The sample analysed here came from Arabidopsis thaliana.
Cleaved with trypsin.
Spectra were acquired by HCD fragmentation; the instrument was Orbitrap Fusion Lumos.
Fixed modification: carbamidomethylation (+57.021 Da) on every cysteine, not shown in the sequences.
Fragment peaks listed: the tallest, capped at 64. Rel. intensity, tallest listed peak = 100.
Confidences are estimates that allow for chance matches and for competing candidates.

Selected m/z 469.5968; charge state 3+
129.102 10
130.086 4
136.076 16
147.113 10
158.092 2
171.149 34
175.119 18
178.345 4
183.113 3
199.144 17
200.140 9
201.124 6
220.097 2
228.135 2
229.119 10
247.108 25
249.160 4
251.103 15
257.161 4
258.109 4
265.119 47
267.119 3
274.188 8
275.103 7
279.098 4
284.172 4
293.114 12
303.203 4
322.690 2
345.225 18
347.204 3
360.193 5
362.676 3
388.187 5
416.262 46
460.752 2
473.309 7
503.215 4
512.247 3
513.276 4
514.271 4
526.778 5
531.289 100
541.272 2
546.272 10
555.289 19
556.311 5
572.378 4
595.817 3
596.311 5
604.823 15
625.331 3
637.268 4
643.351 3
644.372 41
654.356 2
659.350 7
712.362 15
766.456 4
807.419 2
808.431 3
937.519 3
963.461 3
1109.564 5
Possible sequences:
1. VVVGDGNGHVGLGVK	99%
Chemical formula: C61H103N19O19 | Calculated monoisotopic mass: 1405.7678 Da | Precursor mass error: +0.6 ppm | Precursor neutral mass: 1405.769 Da | Cleavage: one end was not made by the enzyme | Residues whose order the peaks leave open: G6-N7, G8-H9, G11-L12, G13-V14
Peak identities: 147.113 [y1] | 303.203 [y3] | 473.309 [y5] | 572.378 [y6] | 766.456 [y8] | 937.519 [y10] | 526.778 [y11²⁺] | 1109.564 [y12] | 555.289 [y12²⁺] | 604.823 [y13²⁺] | 654.356 [y14²⁺] | 199.144 [b2] | 129.102 [y1-H2O] | 130.086 [y1-NH3] | 460.752 [y10-NH3²⁺] | 595.817 [y13-H2O²⁺] | 596.311 [y13-NH3²⁺] | 171.149 [a2] | 228.135 [internal GLG]